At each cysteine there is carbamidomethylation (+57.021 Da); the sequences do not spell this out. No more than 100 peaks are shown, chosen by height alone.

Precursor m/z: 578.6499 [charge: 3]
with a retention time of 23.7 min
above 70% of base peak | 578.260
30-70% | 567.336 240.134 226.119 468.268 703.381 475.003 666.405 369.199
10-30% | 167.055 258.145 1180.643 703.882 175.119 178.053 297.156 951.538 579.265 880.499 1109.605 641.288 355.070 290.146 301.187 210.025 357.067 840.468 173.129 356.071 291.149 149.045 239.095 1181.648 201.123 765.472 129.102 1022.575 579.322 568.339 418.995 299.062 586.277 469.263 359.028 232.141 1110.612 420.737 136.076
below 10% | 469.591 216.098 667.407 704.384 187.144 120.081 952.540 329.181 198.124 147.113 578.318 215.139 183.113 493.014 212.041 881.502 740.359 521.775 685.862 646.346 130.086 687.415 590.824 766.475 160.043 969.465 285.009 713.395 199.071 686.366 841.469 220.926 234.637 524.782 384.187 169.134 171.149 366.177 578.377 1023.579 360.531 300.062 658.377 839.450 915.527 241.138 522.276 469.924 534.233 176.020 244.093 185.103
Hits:
- LSGAPQASAADVVVVHGR (99%)
Modifications: none; Mass error: +3.4 ppm; Cleavages seen: 15 of 17; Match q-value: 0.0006; Source protein: 3-ketoacyl-CoA thiolase, peroxisomal (ACAA1, P09110); Taxon: Homo sapiens; Measured neutral mass: 1732.928 Da; Specificity: one end was not made by the enzyme
Fragment annotation:
173.129  a2
175.119  y1
183.113  b2-18
185.103  y3(2+)
198.124  int PQ-28
201.123  b2
216.098  int SGA
226.119  int PQ
232.141  y2
234.637  y4(2+)
240.134  b3-18
241.138  b3-18+i
258.145  b3
297.156  int APQ
301.187  a4
329.181  b4
369.199  y3
384.187  int PQAS
468.268  y4
567.336  y5
568.339  y5+i
590.824  y12(2+)
646.346  y13-17(2+)
666.405  y6
667.407  y6+i
703.381  y14(2+)
703.882  y14(2+)+i
704.384  y14(2+)+2i
765.472  y7
766.475  y7+i
880.499  y8
881.502  y8+i
951.538  y9
952.540  y9+i
969.465  b11
1022.575  y10
1023.579  y10+i
1109.605  y11
1110.612  y11+i
1180.643  y12
1181.648  y12+i

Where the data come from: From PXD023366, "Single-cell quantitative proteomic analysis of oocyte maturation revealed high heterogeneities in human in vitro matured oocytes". Sample origin: Homo sapiens. Sample conditions: material: oocyte (single cell); time: metaphase II; treatment: in vitro maturation. Digestion of the proteins employed trypsin. Instrument and fragmentation method: Q Exactive HF, HCD.